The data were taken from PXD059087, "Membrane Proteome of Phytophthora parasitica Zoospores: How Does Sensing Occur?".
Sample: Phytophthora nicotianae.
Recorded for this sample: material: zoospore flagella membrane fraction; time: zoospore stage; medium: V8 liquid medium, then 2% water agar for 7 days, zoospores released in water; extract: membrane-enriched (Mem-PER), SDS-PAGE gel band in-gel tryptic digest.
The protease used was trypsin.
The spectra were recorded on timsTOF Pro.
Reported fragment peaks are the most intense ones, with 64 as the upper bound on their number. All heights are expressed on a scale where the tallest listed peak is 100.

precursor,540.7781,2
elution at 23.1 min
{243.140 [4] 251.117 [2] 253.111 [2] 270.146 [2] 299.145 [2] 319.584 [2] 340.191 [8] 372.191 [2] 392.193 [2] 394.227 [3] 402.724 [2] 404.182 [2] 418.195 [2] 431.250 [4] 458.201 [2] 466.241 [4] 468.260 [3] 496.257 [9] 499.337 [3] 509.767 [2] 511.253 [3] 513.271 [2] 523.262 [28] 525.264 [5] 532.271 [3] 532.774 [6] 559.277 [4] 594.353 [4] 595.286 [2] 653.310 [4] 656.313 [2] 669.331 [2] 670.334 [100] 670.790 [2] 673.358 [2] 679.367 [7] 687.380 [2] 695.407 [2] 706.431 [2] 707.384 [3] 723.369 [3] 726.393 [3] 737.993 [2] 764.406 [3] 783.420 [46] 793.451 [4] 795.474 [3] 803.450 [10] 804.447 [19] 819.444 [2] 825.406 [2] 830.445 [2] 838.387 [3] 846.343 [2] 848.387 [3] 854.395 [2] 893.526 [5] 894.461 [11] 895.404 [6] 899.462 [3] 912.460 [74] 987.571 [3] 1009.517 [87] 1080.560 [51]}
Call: APELFGQYR
Conf.: very high, 99%
Calculated mass: 1079.5400 Da
Mass error: +1.5 ppm
Share of listed intensity explained: 63%
Cleavages seen: 6 of 8
Precursor neutral mass: 1079.542 Da
Peak assignments:
{243.140 [4] [?] 251.117 [2] [?] 253.111 [2] [?] 270.146 [2] [a3] 299.145 [2] [?] 319.584 [2] [?] 340.191 [8] [internal-PEL] 372.191 [2] [?] 392.193 [2] [?] 394.227 [3] [?] 402.724 [2] [?] 404.182 [2] [?] 418.195 [2] [?] 431.250 [4] [?] 458.201 [2] [?] 466.241 [4] [y3] 468.260 [3] [?] 496.257 [9] [y8-H2O++] 499.337 [3] [?] 509.767 [2] [?] 511.253 [3] [?] 513.271 [2] [?] 523.262 [28] [y4] 525.264 [5] [?] 532.271 [3] [precursor-NH3++] 532.774 [6] [?] 559.277 [4] [?] 594.353 [4] [?] 595.286 [2] [?] 653.310 [4] [y5-NH3] 656.313 [2] [?] 669.331 [2] [?] 670.334 [100] [y5] 670.790 [2] [?] 673.358 [2] [?] 679.367 [7] [?] 687.380 [2] [?] 695.407 [2] [?] 706.431 [2] [?] 707.384 [3] [?] 723.369 [3] [?] 726.393 [3] [?] 737.993 [2] [?] 764.406 [3] [?] 783.420 [46] [y6] 793.451 [4] [?] 795.474 [3] [?] 803.450 [10] [?] 804.447 [19] [?] 819.444 [2] [?] 825.406 [2] [?] 830.445 [2] [?] 838.387 [3] [?] 846.343 [2] [?] 848.387 [3] [?] 854.395 [2] [?] 893.526 [5] [?] 894.461 [11] [y7-H2O] 895.404 [6] [?] 899.462 [3] [?] 912.460 [74] [y7] 987.571 [3] [?] 1009.517 [87] [y8] 1080.560 [51] [?]}